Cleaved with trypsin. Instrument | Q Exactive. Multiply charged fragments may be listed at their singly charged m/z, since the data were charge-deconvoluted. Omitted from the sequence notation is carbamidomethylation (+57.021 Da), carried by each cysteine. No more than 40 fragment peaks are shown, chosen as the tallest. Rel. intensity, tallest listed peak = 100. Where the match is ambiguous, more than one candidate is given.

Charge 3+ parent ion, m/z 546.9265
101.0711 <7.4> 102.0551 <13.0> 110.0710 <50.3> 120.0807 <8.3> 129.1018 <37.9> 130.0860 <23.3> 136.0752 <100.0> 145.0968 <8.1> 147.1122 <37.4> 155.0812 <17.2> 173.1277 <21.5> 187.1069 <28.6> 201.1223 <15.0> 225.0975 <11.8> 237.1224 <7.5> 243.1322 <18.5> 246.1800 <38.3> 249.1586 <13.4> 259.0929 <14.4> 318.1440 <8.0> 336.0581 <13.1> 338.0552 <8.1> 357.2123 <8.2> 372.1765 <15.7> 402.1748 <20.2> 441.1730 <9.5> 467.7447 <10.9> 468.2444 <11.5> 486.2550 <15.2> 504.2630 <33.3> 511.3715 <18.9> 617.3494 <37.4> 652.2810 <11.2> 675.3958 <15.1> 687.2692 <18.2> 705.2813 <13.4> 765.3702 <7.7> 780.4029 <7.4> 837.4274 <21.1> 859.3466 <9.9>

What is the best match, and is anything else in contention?
- TYHSSEPGYIEEVK | almost certain

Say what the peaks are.
| m/z | ion |
|---|---|
| 136.08 | immonium Y |
| 110.07 | immonium H |
| 246.18 | y2 |
| 129.10 | y1-H2O |
| 147.11 | y1 |
| 617.35 | y5 |
| 504.26 | y4 |
| 130.09 | y1-NH3 |
| 837.43 | y7 |
| 402.17 | b3 |
| 243.13 | int. IE |
| 687.27 | b6-H2O |
| 155.08 | int. PG |
| 372.18 | int. IEE |
| 486.26 | y4-H2O |
| 259.09 | int. EE |
| 705.28 | b6 |
| 102.06 | immonium E |
| 225.10 | int. HS |
| 468.24 | y8^2+ isotope |
| 467.74 | y8^2+ |
| 859.35 | b8 |
| 441.17 | int. HSSE |
| 357.21 | y3-H2O |
| 318.14 | int. PGY |
| 237.12 | a2 |
| 780.40 | y6 |

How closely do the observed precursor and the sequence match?
Taking 546.9264 as the calculated m/z, the error equals +0.2 ppm.

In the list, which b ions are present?
b3, b6 and b8.

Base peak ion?
Assignment for m/z 136.0752: immonium Y, i.e. the immonium ion of tyrosine.

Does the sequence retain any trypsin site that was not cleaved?
Missed sites: 0.